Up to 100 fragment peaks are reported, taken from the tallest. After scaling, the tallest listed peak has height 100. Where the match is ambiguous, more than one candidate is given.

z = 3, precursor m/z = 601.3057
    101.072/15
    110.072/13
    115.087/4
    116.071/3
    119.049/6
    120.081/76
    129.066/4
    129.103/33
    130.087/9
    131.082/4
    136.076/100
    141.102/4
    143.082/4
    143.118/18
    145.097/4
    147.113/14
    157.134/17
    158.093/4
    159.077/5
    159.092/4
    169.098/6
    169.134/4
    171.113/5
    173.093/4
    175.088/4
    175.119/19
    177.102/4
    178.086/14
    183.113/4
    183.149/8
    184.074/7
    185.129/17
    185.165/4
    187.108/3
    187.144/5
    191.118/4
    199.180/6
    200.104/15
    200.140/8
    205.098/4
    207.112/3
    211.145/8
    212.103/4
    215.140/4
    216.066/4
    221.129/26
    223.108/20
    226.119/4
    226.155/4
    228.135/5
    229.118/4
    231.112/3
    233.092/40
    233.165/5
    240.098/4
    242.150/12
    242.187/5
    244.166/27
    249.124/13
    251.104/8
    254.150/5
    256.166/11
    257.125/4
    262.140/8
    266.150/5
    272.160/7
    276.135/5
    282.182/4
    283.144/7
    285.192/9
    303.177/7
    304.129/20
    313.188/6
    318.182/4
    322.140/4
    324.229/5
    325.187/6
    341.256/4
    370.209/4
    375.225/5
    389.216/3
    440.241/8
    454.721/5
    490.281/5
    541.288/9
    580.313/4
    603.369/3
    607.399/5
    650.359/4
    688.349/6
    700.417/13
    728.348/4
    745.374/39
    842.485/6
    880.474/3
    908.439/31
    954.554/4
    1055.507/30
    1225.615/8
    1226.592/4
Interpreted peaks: 175.119 = y1 +R; 303.177 = y2 +Q; 440.241 = y3 +H; 541.288 = y4 +T; 688.349 = y5 +F; 745.374 = y6 +G; 908.439 = y7 +Y; 454.721 = y7²⁺; 1055.507 = y8 +F; 1225.615 = y10 +GI; 251.104 = b2 +YS; 322.140 = b3 +A; 158.093 = y1-NH3; 262.140 = y4-H2O²⁺; 728.348 = y6-NH3; 233.092 = b2-H2O; 304.129 = b3-H2O; 223.108 = a2; 115.087 = internal AA-CO; 129.066 = internal AG; 131.082 = internal SA-CO; 143.082 = internal AA; 143.118 = internal GI-CO; 157.134 = internal AL-CO; 159.077 = internal SA; 171.113 = internal GI; 177.102 = internal GF-CO; 185.129 = internal AL; 200.104 = internal AAG; 205.098 = internal GF; 221.129 = internal FT-CO; 231.112 = internal FT-H2O; 242.150 = internal AGI; 249.124 = internal FT; 254.150 = internal SAL-H2O; 256.166 = internal ALA; 272.160 = internal SAL; 313.188 = internal LAAG; 318.182 = internal GIF; 389.216 = internal AGIF; 101.072 = immonium Q; 110.072 = immonium H; 120.081 = immonium F; 136.076 = immonium Y
Putative peptide: YSALAAGIFYGFTHQR
Probability: 0.99
Could also be: none
Modifications: none
Molecular formula: C85H120N22O22
Monoisotopic mass: 1800.8948 Da
Mass error: +0.3 ppm
Bonds covered: 11 of 15
Protein: ATP synthase F(0) complex subunit e, mitochondrial (NCU09143, Q7S2K6)
Measured neutral mass: 1800.895 Da

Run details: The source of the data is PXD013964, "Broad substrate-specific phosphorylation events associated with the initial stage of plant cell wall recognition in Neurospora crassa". Sampled organism(s): Neurospora crassa. Sample conditions: strain: FGSC 2489; genotype: wild type; medium: Vogel's salts, pre-grown on 2% sucrose; treatment: D-galacturonic acid + L-rhamnose; dose: 1 mM each; time: 2 minute. The peptides result from digestion with trypsin. Acquired on Q Exactive.